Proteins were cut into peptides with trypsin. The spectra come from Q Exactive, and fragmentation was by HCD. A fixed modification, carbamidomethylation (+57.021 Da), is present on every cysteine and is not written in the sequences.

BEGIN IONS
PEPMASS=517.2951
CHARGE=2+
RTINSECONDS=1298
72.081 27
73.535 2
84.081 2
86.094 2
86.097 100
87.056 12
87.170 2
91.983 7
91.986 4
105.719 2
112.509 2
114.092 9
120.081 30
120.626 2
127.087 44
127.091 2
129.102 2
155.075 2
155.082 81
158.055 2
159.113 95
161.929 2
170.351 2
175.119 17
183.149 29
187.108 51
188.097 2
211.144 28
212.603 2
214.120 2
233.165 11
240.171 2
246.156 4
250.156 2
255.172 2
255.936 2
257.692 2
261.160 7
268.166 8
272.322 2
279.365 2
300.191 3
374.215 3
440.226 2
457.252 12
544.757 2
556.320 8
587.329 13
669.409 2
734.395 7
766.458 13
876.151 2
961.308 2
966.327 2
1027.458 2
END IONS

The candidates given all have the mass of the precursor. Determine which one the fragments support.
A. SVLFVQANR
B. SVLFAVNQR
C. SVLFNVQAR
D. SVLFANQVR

Answer: C (SVLFNVQAR).

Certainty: 0.99
Ions assigned: 72.081 (imm V) | 86.097 (imm L/I) | 87.056 (imm N) | 120.081 (imm F) | 159.113 (a2) | 175.119 (y1) | 187.108 (b2) | 214.120 (internal NV) | 233.165 (internal LF-CO) | 246.156 (y2) | 261.160 (internal LF) | 300.191 (b3) | 374.215 (y3) | 587.329 (y5) | 734.395 (y6)